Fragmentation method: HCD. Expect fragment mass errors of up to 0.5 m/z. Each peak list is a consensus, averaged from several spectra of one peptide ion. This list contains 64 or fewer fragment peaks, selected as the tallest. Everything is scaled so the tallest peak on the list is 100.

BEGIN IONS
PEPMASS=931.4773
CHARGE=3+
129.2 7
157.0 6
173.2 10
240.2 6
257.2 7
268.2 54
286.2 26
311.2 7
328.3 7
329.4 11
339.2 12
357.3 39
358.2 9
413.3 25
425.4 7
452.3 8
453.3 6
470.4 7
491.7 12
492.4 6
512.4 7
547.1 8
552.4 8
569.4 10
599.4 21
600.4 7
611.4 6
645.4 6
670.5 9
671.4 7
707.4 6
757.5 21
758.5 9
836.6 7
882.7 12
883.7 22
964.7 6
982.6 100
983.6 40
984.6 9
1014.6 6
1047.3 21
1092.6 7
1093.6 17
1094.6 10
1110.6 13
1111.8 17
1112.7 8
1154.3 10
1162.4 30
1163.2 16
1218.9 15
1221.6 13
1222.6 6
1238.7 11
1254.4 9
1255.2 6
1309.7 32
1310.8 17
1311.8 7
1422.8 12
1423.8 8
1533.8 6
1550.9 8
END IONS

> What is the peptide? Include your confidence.
ATLAITESQQAQQLAQQPQSASVHEK
ID confidence: 0.99

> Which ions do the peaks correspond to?
982.6	y9+
268.2	b3-H2O+
983.6	y9+ isotope
357.3	b4+
1309.7	y12+
1162.4	y21++
286.2	b3+
413.3	y3+
757.5	y7+
599.4	y5+
1047.3	y19++
1111.8	y20++
1093.6	y10-NH3+
1218.9	y22++
1110.6	y10+
1221.6	y11-NH3+
491.7	y9++
1422.8	y13+
339.2	b4-H2O+
1238.7	y11+
329.4	a4+
173.2	b2+
1094.6	y10-NH3+ isotope
1254.4	y23++
670.5	y6+
758.5	y7+ isotope
358.2	b4+ isotope
1423.8	y13+ isotope
452.3	b5-H2O+
1550.9	y14+
512.4	y4+
470.4	b5+
600.4	y5+ isotope
129.2	y1-H2O+
836.6	y23+++
1092.6	y10-H2O+
1533.8	y14-NH3+
1222.6	y11-NH3+ isotope
964.7	y9-H2O+

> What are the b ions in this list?
b2, b3, b4 and b5.

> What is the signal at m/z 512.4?
m/z 512.4 = y4+; the last 4 residues (VHEK), charge 1+.

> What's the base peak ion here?
That peak, m/z 982.6, is y9+: the last 9 residues (PQSASVHEK), charge 1+.

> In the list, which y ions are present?
y3, y4, y5, y6, y7, y9, y10, y11, y12, y13, y14, y19, y20, y21, y22 and y23.